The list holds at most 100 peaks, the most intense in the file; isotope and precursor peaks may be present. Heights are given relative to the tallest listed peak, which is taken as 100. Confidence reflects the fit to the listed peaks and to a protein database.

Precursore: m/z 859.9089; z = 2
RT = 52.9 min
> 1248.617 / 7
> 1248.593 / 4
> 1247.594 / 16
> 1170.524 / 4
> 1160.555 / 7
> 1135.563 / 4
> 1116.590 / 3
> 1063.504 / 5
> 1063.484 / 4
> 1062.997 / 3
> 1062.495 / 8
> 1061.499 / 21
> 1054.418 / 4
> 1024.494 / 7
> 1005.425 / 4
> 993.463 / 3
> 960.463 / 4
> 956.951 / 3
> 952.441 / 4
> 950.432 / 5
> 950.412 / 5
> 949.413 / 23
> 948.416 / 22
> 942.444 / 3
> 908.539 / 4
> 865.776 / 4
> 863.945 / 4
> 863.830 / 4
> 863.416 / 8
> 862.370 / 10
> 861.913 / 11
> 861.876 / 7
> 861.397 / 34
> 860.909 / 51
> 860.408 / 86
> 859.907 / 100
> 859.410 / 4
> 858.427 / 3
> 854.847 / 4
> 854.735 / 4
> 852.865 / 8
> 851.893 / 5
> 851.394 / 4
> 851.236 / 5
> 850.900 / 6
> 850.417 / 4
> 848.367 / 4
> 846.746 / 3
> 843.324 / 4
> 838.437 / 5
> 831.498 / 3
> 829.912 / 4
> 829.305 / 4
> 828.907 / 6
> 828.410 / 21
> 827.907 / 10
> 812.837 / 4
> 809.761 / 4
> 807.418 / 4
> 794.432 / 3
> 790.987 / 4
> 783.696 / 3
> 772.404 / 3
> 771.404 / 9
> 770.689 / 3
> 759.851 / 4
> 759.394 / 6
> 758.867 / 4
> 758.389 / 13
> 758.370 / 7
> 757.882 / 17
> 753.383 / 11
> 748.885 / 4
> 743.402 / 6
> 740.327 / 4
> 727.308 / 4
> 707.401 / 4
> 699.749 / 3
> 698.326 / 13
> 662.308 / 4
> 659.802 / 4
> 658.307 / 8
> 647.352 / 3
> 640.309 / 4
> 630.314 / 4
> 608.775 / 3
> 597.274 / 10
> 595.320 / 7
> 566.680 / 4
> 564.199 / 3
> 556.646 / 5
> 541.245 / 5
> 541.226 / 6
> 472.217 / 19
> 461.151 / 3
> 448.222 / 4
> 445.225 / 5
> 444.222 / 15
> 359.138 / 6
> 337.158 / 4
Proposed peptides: {"M(+15.99)GPGLSVLSYTYVC(+57.02)R": "very strong"}
Mods: oxidation on M1 and carbamidomethylation on C14; Formula: C75H119N19O23S2; Precursor error: -7.9 ppm; Share of listed intensity explained: 61%; Backbone bonds with an ion: 8 of 14; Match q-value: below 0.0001; Neutral mass: 1717.803 Da; Stretches of unproven order: M1-G2, P3-G4, S9-Y10, Y12-R15
Fragment assignments: 359.14 is b4; 444.22 is a5; 445.23 is a5 isotope; 472.22 is b5; 541.25 is b6-H2O; 597.27 is y4; 640.31 is b7-H2O; 658.31 is b7; 698.33 is y5; 707.40 is b8-CH4SO; 743.40 is a8; 748.89 is y13-H2O++; 753.38 is b8-H2O; 757.88 is y13++; 758.39 is y13++ isotope; 771.40 is b8; 772.40 is b8 isotope; 794.43 is b9-CH4SO; 827.91 is parent-CH4SO++; 850.90 is parent-H2O++; 851.39 is parent-H2O++ isotope; 851.89 is parent-H2O++ 2nd isotope; 859.91 is parent++; 860.41 is parent++ isotope; 860.91 is parent++ 2nd isotope; 948.42 is y7; 949.41 is y7 isotope; 950.41 is y7 2nd isotope; 1061.50 is y8; 1062.50 is y8 isotope; 1063.50 is y8 2nd isotope; 1160.56 is y9; 1247.59 is y10; 1248.59 is y10 isotope

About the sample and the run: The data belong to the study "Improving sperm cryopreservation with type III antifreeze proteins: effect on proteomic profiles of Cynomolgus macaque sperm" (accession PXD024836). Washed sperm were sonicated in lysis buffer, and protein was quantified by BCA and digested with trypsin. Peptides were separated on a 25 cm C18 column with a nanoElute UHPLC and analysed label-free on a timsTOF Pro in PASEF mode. Experimental condition: organism: Macaca fascicularis; material: sperm. The proteins underwent trypsin digestion. Spectra were acquired on timsTOF Pro.